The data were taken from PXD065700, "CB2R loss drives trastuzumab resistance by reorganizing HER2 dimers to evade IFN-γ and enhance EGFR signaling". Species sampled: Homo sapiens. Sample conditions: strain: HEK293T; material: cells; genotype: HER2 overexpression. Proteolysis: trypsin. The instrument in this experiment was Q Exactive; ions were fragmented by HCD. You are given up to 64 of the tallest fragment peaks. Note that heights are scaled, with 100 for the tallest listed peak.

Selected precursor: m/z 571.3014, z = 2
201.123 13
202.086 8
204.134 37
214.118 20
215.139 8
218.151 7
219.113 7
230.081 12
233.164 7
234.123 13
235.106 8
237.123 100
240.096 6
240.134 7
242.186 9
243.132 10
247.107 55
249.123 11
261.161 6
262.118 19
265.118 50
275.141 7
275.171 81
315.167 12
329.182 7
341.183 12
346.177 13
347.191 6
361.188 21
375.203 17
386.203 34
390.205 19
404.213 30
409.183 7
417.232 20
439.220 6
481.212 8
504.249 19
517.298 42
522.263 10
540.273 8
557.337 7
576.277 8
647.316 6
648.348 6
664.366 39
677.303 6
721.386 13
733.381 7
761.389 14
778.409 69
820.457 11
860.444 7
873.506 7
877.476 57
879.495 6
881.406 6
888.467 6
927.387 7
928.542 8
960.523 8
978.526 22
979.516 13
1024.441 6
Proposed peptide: YTVNFLE[Carbamidomethyl]AK, probability 60%; else YTVNFLEAK[Carbamidomethyl], probability 15%
The peaks do not settle the modification site.
Measured neutral mass: 1140.588 Da
Assignments (top candidate):
218.151  y2
404.213  y3
517.298  y4
664.366  y5
778.409  y6
877.476  y7
978.526  y8
265.118  b2
201.123  y2-NH3
386.203  y3-H2O
761.389  y6-NH3
860.444  y7-NH3
960.523  y8-H2O
247.107  b2-H2O
346.177  b3-H2O
237.123  a2
214.118  internal-VN
233.164  internal-FL-CO
234.123  internal-NF-CO
261.161  internal-FL
262.118  internal-NF
315.167  internal-TVN
361.188  internal-VNF
375.203  internal-NFL